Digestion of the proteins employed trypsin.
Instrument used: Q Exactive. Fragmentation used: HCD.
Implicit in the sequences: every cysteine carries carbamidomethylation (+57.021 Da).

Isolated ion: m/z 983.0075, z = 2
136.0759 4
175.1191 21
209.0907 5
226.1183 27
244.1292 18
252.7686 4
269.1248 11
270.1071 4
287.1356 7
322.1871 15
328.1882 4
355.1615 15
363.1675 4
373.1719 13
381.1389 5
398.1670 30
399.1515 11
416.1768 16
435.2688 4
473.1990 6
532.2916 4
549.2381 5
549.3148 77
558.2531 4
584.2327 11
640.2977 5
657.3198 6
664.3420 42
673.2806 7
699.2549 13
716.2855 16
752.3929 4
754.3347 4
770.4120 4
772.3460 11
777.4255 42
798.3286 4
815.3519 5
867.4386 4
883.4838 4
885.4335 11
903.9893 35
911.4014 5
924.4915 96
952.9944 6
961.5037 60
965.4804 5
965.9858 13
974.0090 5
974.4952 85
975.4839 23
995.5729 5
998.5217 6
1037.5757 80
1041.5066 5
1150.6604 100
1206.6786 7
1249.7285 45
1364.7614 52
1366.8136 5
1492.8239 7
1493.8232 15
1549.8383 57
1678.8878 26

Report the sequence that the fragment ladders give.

With m/z 983.0075 and charge 2+, the precursor has a neutral mass of 1964.000 Da.

y series | from C-terminus | start H2O + H+ (19.018):
y1 175.1191: +156.1013 = R
y2 322.1871: +147.0680 = F
y3 435.2688: +113.0817 = L/I
y4 549.3148: +114.0460 = N
y5 664.3420: +115.0272 = D
y6 777.4255: +113.0835 = L/I
y7 924.4915: +147.0660 = F
y8 1037.5757: +113.0842 = L/I
y9 1150.6604: +113.0847 = L/I
y10 1249.7285: +99.0681 = V
y11 1364.7614: +115.0329 = D
y12 1492.8239: +128.0625 = Q
y13 1549.8383: +57.0144 = G
y14 1678.8878: +129.0495 = E
What is left from the last y ion to MH+: 286.12 = an unread stretch

Beginning at a proton (1.007), read the b ions from the N-terminus:
b(n) 287.1356: +286.1283 = an unread stretch
b(n) 416.1768: +129.0412 = E
b(n) 473.1990: +57.0222 = G
b(n) 716.2855: +243.0865 = possibly D + Q, or E + N, or G + W
b(n) 815.3519: +99.0664 = V

These steps get as far as [286.1283 Da]EGQDVLLFLDNLFR, leaving the gaps open. Each L may be isoleucine.

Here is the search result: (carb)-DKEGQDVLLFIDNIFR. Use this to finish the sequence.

286.1283 = (carb)-DK (calculated 286.128)
The peptide's calculated mass is 1964.000 Da.

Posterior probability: 85%
Ions assigned: 1150.6604 = y9; 924.4915 = y7; 974.4952 = precursor-NH3²⁺; 1037.5757 = y8; 549.3148 = y4; 1549.8383 = y13; 1364.7614 = y11; 1249.7285 = y10; 664.3420 = y5; 777.4255 = y6; 903.9893 = y15²⁺; 398.1670 = b3-H2O; 1678.8878 = y14; 175.1191 = y1; 716.2855 = b6; 416.1768 = b3; 322.1871 = y2; 699.2549 = b6-NH3; 269.1248 = b2-H2O; 399.1515 = b3-NH3; 584.2327 = b5-NH3; 1492.8239 = y12; 287.1356 = b2; 473.1990 = b4; 911.4014 = b8-NH3; 974.0090 = precursor-H2O²⁺; 815.3519 = b7; 270.1071 = b2-NH3; 435.2688 = y3; 798.3286 = b7-NH3; 532.2916 = y4-NH3; 328.1882 = internal-DVL